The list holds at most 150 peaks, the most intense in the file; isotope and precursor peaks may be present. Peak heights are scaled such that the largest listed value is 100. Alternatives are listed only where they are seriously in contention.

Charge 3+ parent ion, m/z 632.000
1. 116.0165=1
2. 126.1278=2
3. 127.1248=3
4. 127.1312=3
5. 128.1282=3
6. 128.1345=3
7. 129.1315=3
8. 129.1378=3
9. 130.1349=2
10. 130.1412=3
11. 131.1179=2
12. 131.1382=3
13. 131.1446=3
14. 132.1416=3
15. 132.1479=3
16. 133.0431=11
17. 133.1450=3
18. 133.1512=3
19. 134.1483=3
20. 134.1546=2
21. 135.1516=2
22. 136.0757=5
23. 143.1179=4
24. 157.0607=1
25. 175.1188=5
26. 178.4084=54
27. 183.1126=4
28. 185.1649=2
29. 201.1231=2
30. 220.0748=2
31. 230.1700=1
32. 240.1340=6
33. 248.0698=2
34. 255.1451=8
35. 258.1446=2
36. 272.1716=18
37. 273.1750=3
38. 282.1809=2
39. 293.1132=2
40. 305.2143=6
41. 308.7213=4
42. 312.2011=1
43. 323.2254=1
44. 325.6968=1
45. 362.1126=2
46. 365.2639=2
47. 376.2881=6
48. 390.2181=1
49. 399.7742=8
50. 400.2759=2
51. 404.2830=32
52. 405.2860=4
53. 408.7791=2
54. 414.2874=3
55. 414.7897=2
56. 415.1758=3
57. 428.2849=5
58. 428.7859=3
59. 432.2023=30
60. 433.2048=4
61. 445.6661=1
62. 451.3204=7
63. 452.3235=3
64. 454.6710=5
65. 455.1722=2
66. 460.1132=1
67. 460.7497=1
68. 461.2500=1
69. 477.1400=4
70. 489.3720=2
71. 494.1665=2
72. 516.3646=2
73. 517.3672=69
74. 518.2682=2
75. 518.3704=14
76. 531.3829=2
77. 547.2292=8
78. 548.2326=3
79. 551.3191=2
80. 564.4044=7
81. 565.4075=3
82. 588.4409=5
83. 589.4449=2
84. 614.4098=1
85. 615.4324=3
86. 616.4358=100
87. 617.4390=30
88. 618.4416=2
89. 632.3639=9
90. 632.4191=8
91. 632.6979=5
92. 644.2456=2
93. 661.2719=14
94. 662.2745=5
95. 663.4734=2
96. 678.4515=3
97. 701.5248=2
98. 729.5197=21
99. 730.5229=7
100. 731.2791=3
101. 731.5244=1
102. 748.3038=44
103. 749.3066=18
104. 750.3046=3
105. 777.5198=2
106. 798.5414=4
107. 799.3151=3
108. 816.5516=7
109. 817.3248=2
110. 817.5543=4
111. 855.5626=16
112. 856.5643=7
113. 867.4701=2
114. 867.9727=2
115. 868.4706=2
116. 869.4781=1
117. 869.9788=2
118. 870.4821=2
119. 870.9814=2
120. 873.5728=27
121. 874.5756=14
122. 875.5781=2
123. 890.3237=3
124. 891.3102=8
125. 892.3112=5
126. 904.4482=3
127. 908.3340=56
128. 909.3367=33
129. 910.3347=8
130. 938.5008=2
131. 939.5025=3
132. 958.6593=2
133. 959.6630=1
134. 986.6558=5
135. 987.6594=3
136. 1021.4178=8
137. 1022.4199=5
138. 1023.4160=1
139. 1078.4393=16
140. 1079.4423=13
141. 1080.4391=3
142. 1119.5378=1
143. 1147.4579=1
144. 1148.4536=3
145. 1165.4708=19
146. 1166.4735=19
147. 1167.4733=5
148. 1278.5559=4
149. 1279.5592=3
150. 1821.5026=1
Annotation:
175.1188  y1 +R
272.1716  y2 +P
432.2023  y3 +C(+57.02)
547.2292  y4 +D
661.2719  y5 +N
748.3038  y6 +S
908.3340  y7 +C(+57.02)
454.6710  y7++
1021.4178  y8 +L
1078.4393  y9 +G
1165.4708  y10 +S
1278.5559  y11 +L
404.2830  b1 +(+304.21)-V
517.3672  b2 +I
616.4358  b3 +V
729.5197  b4 +L
816.5516  b5 +S
873.5728  b6 +G
986.6558  b7 +L
255.1451  y2-NH3
415.1758  y3-NH3
644.2456  y5-NH3
731.2791  y6-NH3
890.3237  y7-H2O
891.3102  y7-NH3
445.6661  y7-H2O++
1147.4579  y10-H2O
1148.4536  y10-NH3
798.5414  b5-H2O
855.5626  b6-H2O
376.2881  a1
489.3720  a2
588.4409  a3
701.5248  a4
958.6593  a7
183.1126  internal-LS-H2O
201.1231  internal-LS
220.0748  internal-C(+57.02)S-CO
240.1340  internal-LSG-H2O
248.0698  internal-C(+57.02)S
258.1446  internal-LSG
362.1126  internal-C(+57.02)SN
477.1400  internal-C(+57.02)SND
133.0431  Imm-C(cam)
305.2143  tag ion
126.1278  reporter ion
127.1248  reporter ion
127.1312  reporter ion
128.1282  reporter ion
128.1345  reporter ion
129.1315  reporter ion
129.1378  reporter ion
130.1349  reporter ion
130.1412  reporter ion
131.1382  reporter ion
131.1446  reporter ion
132.1416  reporter ion
132.1479  reporter ion
133.1450  reporter ion
133.1512  reporter ion
134.1483  reporter ion
134.1546  reporter ion
135.1516  reporter ion
273.1750  y2 13C
405.2860  b1 13C
433.2048  y3 13C
455.1722  y7++ 13C
518.3704  b2 13C
548.2326  y4 13C
589.4449  a3 13C
617.4390  b3 13C
618.4416  b3 13C2
662.2745  y5 13C
730.5229  b4 13C
731.5244  b4 13C2
749.3066  y6 13C
750.3046  y6 13C2
817.5543  b5 13C
856.5643  b6-H2O 13C
874.5756  b6 13C
875.5781  b6 13C2
892.3112  y7-NH3 13C
909.3367  y7 13C
910.3347  y7 13C2
959.6630  a7 13C
987.6594  b7 13C
1022.4199  y8 13C
1023.4160  y8 13C2
1079.4423  y9 13C
1080.4391  y9 13C2
1166.4735  y10 13C
1167.4733  y10 13C2
1279.5592  y11 13C
Leading candidate: (+304.21)-VIVLSGLC(+57.02)SNDC(+57.02)PR
Confidence: 99%
Runners-up: none in contention
Molecular formula: C73[13C]7H137N21[15N]2O25S2 | Calculated monoisotopic mass: 1892.9773 Da | Share of listed intensity explained: 81% | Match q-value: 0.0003 | Taxon: Homo sapiens | Observed mass: 1892.978 Da | Residues whose order the peaks leave open: none

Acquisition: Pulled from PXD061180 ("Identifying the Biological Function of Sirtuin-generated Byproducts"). The biological material was derived from Homo sapiens. HCT116 NP-40 lysates treated 30 min with 1 mM metabolite or water, heated 48-58 °C, soluble fraction pooled, SP3 trypsin/LysC digestion, TMTpro labelling, basic RP fractionation (12 fractions), nanoLC-MS/MS on Orbitrap Fusion Lumos, HCD MS2. Digestion of the proteins employed trypsin. For these measurements the instrument was Orbitrap Fusion Lumos and fragmentation was done by HCD.